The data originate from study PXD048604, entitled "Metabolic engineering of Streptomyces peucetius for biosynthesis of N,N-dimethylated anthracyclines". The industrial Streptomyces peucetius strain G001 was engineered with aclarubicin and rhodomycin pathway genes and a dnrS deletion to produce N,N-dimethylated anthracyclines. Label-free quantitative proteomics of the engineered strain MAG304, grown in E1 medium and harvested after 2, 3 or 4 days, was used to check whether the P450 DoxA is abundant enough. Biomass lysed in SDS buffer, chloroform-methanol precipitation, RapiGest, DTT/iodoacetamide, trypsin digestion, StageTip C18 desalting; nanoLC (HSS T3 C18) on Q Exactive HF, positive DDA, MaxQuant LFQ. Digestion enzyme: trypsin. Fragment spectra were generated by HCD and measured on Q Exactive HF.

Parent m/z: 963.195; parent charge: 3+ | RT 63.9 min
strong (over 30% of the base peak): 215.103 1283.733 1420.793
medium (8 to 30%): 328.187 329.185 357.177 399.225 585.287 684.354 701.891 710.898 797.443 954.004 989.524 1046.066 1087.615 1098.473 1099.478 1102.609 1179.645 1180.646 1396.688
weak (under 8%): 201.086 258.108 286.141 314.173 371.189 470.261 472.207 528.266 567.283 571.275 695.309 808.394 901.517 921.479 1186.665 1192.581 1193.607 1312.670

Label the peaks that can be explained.
int. AE = 201.086; b2 = 215.103; int. EQ = 258.108; int. EGV = 286.141; int. IAE = 314.173; b3 = 328.187; int. VEQ = 357.177; b4 = 399.225; b5 = 528.266; b6-H2O = 567.283; b6 = 585.287; b7 = 684.354; y13-H2O^2 = 701.891; y13^2 = 710.898; b8 = 797.443; y8 = 901.517; y18^2 = 954.004; y19^2 = 989.524; y20^2 = 1046.066; y10 = 1087.615; y21^2 = 1102.609; y23^2 = 1180.646; y12 = 1283.733; y13 = 1420.793

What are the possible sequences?
DVIAEGVILANGDTVHPVSVEQTLLAAR
Match confidence: very strong

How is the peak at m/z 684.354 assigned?
The annotation at m/z 684.354 is b7, which stands for the first 7 residues (DVIAEGV), charge 1+.